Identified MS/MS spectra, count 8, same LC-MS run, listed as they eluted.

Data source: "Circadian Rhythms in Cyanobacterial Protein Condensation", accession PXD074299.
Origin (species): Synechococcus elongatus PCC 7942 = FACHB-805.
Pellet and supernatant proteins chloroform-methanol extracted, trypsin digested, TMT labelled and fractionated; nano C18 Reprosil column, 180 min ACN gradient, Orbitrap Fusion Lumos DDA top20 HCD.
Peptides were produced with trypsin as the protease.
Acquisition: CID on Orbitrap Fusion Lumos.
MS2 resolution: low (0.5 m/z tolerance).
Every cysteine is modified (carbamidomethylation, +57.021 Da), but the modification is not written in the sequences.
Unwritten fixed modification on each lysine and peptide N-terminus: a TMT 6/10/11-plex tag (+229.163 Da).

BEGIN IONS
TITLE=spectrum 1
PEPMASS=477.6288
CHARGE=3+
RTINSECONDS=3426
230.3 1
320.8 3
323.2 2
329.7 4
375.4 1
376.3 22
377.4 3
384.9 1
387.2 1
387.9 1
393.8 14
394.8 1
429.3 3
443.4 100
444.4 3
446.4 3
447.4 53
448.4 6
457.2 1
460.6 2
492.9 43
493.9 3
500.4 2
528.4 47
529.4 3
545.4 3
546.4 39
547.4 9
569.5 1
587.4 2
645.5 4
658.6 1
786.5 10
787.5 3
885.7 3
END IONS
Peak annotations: y1 (376.3); y2 (447.4); y3 (546.4); y4 (645.5); y4++ (323.2); b3 (429.3); b4 (500.4); b5 (587.4); b6++ (329.7); b7 (786.5); b7++ (393.8); b8 (885.7); b8++ (443.4); b9++ (492.9); b6-H2O++ (320.8); b10++ or y3-H2O (528.4); y1 iso1 (377.4); y2 iso1 (448.4); y3 iso1 (547.4); b7 iso1 (787.5)
Likeliest peptide: AAGASAQVVAK
Confidence: 99%
Modified residues: only the fixed ones | Theoretical neutral mass: 1429.8659 Da | Mass error: -0.9 ppm | Intensity explained: 93% | Stretches of unproven order: A1-G3

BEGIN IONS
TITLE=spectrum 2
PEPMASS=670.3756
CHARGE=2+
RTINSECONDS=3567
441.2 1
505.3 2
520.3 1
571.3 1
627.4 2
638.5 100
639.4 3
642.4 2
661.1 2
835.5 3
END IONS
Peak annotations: y3 (520.3); y6 (835.5)
Likeliest peptide: GAM[Oxidation]PAFGSK
Confidence: 90%
Modified residues: oxidation on M3 | Theoretical neutral mass: 1338.7372 Da | Mass error: -0.4 ppm | Intensity explained: 4% | From protein: Cytochrome c6 (petJ, P25935) | Stretches of unproven order: G1-M3, P4-F6, G7-K9

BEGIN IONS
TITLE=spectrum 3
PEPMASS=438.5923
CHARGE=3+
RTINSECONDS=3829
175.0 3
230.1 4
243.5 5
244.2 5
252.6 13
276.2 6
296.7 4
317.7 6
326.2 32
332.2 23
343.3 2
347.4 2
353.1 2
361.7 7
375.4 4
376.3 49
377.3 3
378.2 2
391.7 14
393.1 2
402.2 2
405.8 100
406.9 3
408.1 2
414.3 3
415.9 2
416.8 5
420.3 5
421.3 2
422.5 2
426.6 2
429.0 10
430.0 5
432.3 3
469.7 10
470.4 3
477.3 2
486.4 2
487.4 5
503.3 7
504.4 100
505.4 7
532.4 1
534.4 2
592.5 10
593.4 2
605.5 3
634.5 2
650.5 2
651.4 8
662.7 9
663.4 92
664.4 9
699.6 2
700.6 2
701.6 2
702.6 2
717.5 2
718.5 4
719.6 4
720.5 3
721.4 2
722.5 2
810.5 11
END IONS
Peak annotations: y1 (376.3); y2 (504.4); y2++ (252.6); y3 (651.4); y3++ (326.2); y4++ (361.7); b3 (592.5); b4 (663.4); b4++ (332.2); b5 (810.5); b5++ (405.8); b6++ (469.7); y2-NH3 (487.4); y1 iso1 (377.3); y2 iso1 (505.4); b3 iso1 (593.4); b4 iso1 (664.4)
Likeliest peptide: AYQAFQK
Confidence: 98%
Modified residues: only the fixed ones | Theoretical neutral mass: 1312.7545 Da | Mass error: +0.4 ppm | Intensity explained: 75% | From protein: Large ribosomal subunit protein uL10 (rplJ, Q31QK5) | Stretches of unproven order: A1-Q3

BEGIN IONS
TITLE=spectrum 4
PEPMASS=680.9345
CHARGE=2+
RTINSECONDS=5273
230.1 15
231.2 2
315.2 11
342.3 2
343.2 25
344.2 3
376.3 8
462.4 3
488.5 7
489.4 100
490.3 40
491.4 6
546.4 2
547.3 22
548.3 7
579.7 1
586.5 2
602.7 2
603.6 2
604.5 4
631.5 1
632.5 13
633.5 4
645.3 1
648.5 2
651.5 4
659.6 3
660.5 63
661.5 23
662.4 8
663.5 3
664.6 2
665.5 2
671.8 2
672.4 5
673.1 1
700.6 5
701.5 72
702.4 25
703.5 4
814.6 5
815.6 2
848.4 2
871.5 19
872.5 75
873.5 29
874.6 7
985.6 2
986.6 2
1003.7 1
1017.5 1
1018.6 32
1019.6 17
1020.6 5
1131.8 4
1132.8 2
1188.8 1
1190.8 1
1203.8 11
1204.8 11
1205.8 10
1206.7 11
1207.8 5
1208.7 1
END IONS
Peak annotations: y1 (376.3); y2 (489.4); y3 (604.5); y4 (701.5); y5 (814.6); y6 (871.5); y7 (1018.6); b1 (343.2); b3 (547.3); b4 (660.5); b6 (872.5); b7 (985.6); y4-H2O++ (342.3); a1 (315.2); a2 (462.4); a4 (632.5); b3 iso1 (548.3); b4 iso1 (661.5); y4 iso1 (702.4); y5 iso1 (815.6); b6 iso1 (873.5); b7 iso1 (986.6); y7 iso1 (1019.6)
Likeliest peptide: IFGLPDLK
Confidence: 99%
Modified residues: only the fixed ones | Theoretical neutral mass: 1359.8532 Da | Mass error: +0.9 ppm | Intensity explained: 73% | From protein: Aspartate-semialdehyde dehydrogenase (asd, Q31M41) | Stretches of unproven order: none

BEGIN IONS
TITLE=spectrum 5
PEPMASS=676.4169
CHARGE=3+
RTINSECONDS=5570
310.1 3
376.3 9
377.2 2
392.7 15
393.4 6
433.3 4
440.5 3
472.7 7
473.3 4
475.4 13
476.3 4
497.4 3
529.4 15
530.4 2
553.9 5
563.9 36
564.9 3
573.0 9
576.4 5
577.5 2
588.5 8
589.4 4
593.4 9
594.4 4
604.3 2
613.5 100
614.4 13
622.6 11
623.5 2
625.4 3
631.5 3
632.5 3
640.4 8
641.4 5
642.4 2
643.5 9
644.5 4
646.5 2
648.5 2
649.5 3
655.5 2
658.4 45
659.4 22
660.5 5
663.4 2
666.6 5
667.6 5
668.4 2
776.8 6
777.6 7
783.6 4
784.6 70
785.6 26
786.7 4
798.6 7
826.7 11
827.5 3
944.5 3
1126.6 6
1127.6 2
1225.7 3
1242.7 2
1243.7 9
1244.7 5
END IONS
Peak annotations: y1 (376.3); y2 (475.4); y3 (588.5); y5 (784.6); y10++ (613.5); b7 (944.5); b9++ (573.0); b10 (1243.7); b10++ (622.6); b14++ (826.7); b9-H2O++ (563.9); b3 or b8++ (529.4); y1 iso1 (377.2); y2 iso1 (476.3); y3 iso1 (589.4); y5 iso1 (785.6); b10 iso1 (1244.7)
Likeliest peptide: IGELCAALSVPVIVK
Confidence: 99%
Modified residues: only the fixed ones | Theoretical neutral mass: 2026.2266 Da | Mass error: +1.1 ppm | Intensity explained: 55% | From protein: Isopentenyl-diphosphate delta-isomerase (fni, Q5N019) | Stretches of unproven order: I1-C5, L8-S9, P11-V12

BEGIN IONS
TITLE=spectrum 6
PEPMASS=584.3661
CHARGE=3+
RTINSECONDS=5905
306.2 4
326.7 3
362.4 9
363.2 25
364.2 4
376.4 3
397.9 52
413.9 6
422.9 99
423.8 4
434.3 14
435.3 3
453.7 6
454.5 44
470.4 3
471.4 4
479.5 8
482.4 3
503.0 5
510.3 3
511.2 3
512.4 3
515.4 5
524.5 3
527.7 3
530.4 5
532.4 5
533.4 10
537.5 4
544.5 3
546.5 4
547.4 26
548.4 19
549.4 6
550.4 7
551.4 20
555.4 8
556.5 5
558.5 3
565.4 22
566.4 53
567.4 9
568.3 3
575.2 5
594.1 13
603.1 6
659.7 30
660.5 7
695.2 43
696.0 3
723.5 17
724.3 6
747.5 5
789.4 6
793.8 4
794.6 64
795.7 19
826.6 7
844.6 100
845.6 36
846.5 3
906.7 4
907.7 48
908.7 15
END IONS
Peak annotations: y2 (306.2); y3 (363.2); y4 (434.3); y5 (547.4); y7 (747.5); y8 (844.6); y8++ (422.9); y9++ (479.5); y11++ (550.4); b3 (555.4); b5++ (362.4); b6 (794.6); b6++ (397.9); b7 (907.7); b7++ (454.5); b11++ (659.7); b12++ (695.2); b10-H2O++ (594.1); b5 or b13++ (723.5); y3 iso1 (364.2); y4 iso1 (435.3); b6 iso1 (795.7); y8 iso1 (845.6); b7 iso1 (908.7)
Likeliest peptide: VILPAALPSIIAGMR
Confidence: 99%
Modified residues: only the fixed ones | Theoretical neutral mass: 1750.0742 Da | Mass error: +1.3 ppm | Intensity explained: 71% | From protein: Integral membrane protein (cynB, Q7BW13) | Stretches of unproven order: V1-L3, S9-I10, M14-R15

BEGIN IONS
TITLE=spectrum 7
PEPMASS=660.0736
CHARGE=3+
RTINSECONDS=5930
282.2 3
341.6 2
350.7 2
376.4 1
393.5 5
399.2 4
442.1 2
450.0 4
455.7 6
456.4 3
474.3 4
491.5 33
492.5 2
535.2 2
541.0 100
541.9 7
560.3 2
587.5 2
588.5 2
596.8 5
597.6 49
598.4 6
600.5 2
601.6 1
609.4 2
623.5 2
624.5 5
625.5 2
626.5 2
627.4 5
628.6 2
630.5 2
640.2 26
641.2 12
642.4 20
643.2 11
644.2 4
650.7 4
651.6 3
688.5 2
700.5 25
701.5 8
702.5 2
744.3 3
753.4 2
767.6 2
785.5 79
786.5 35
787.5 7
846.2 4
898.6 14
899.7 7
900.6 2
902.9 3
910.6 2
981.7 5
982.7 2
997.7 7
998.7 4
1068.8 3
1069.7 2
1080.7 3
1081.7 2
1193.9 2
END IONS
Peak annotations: y3 (474.3); y4 (587.5); y6 (785.5); y6++ (393.5); y7 (898.6); y7++ (450.0); y8 (997.7); y9 (1068.8); y11++ (640.2); b5 (700.5); b7 (910.6); b8 (981.7); b8++ (491.5); b9 (1080.7); b9++ (541.0); b10++ (597.6); b14++ (846.2); y3-H2O (456.4); b5 iso1 (701.5); y6 iso1 (786.5); y7 iso1 (899.7); b8 iso1 (982.7); y8 iso1 (998.7); y9 iso1 (1069.7); b9 iso1 (1081.7)
Likeliest peptide: GLQTAPIAVLPTLWLR
Confidence: 99%
Modified residues: only the fixed ones | Theoretical neutral mass: 1977.1978 Da | Mass error: +0.6 ppm | Intensity explained: 74% | Stretches of unproven order: G1-A5, P6-I7, P11-T12, L15-R16

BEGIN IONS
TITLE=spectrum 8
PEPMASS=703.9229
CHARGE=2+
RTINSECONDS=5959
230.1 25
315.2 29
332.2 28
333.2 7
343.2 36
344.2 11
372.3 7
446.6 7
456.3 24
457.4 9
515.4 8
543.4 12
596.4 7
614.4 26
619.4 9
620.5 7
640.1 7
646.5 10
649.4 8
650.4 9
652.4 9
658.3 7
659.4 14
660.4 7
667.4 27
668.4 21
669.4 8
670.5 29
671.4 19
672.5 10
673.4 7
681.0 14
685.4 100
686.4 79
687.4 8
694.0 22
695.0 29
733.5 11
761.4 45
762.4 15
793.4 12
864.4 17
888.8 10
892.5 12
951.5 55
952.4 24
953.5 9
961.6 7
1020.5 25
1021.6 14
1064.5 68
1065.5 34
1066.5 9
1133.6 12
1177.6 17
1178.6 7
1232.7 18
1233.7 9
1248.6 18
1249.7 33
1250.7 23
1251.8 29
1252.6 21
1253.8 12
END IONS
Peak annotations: y5 (646.5); y6 (793.4); y7 (864.4); y8 (951.5); y9 (1064.5); b1 (343.2); b2 (456.3); b3 (543.4); b4 (614.4); b5 (761.4); b6 (892.5); b7 (1020.5); b8 (1133.6); b9 (1232.7); b4-H2O (596.4); a1 (315.2); p-H2O++ (695.0); b2 iso1 (457.4); b5 iso1 (762.4); y8 iso1 (952.4); b7 iso1 (1021.6); y9 iso1 (1065.5); b9 iso1 (1233.7)
Likeliest peptide: ILSAFMQIVR
Confidence: 99%
Modified residues: only the fixed ones | Theoretical neutral mass: 1405.8318 Da | Mass error: -0.4 ppm | Intensity explained: 43% | From protein: Phosphate-specific transport system accessory protein PhoU (Synpcc7942_1912, Q31LX7) | Stretches of unproven order: none